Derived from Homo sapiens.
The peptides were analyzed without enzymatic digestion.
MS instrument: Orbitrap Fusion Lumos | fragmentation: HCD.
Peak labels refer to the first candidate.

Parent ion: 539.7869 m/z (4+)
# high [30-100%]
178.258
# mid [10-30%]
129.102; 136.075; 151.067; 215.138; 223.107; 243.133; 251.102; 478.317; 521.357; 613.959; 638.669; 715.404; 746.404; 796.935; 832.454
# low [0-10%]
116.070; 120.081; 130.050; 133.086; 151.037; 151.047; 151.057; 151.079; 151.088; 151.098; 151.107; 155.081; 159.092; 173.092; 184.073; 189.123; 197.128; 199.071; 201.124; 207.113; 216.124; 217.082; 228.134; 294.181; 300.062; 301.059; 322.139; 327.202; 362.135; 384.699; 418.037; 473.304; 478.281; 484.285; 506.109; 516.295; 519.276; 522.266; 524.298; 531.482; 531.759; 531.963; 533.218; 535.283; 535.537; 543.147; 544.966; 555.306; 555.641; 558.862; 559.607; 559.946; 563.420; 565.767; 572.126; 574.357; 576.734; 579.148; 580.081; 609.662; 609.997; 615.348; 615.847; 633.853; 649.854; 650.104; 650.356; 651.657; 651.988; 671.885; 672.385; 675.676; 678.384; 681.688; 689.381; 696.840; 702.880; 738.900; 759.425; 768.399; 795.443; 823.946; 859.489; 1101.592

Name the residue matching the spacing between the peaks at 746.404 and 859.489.
Delta = 113.085; match: leucine or isoleucine (L/I) (residue mass 113.084).

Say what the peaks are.
189.123 y2+, 574.357 y5+, 689.381 y6+, 746.404 y7+, 859.489 y8+, 1101.592 y10+, 615.348 y11++, 671.885 y12++, 715.404 y13++, 796.935 y14++, 832.454 y15++, 555.306 y15+++, 609.662 y16+++, 638.669 y17+++, 681.688 y18+++, 243.133 b2+, 823.946 y15-NH3++, 215.138 a2+, 535.283 p-H2O++++, 322.139 int. SYA, 484.285 int. LKNQ, 136.075 immonium Y, 535.537 p-H2O++++ M+1, 555.641 y15+++ M+1, 615.847 y11++ M+1, 672.385 y12++ M+1

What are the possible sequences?
1. LESYAYSLKNQIGDKEKLG: 99%

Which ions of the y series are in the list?
y2, y5, y6, y7, y8, y10, y11, y12, y13, y14, y15, y16, y17 and y18.

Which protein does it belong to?
Endoplasmic reticulum chaperone BiP (HSPA5, P11021), residues 565 to 583.

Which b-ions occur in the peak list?
b2.